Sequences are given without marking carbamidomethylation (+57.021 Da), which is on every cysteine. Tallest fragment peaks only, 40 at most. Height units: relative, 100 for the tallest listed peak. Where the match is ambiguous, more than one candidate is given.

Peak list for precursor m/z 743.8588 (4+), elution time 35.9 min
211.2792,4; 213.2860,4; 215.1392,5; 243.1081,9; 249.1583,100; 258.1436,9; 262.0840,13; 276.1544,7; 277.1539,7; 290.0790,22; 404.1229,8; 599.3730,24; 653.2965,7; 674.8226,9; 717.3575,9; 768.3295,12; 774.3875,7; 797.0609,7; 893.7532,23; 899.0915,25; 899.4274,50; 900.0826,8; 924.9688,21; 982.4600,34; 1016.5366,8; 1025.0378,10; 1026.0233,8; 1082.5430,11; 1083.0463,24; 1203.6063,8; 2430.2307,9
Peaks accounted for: 243.1081: int NQ, 249.1583: a2, 258.1436: y2-18, 262.0840: int CE-28, 276.1544: y2, 277.1539: b2, 290.0790: int CE, 404.1229: int CEN, 599.3730: y5, 717.3575: y11^2+, 899.0915: y22^3+, 899.4274: b22^3+, 924.9688: y15^2+, 1016.5366: y8, 1025.0378: y17^2+, 1082.5430: y18^2+, 1083.0463: y18^2+ isotope, 1203.6063: y20^2+
Peptide call: YICENQDSISSKLKECCEKPLLEK with an M+1 precursor
Assignment confidence: 0.45
Could also be: YICEN(deam)QDSISSKLKECCEKPLLEK (0.30); YICENQ(deam)DSISSKLKECCEKPLLEK (0.15)
From protein: Albumin (ALB, P02768)
Taxon: Homo sapiens
Measured neutral mass: 2971.406 Da (M+1 peak)

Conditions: The biological source of the sample is Homo sapiens. Urine proteins processed on an MStern blot membrane plate, digested, analysed by LC-MS/MS on a Q Exactive with a 75 min gradient in DDA mode, 4 ul injection. The sample: material: urine; method: MStern blot, Q Exactive, 75 min gradient, DDA. Protein cleavage by trypsin. Fragmentation technique: HCD.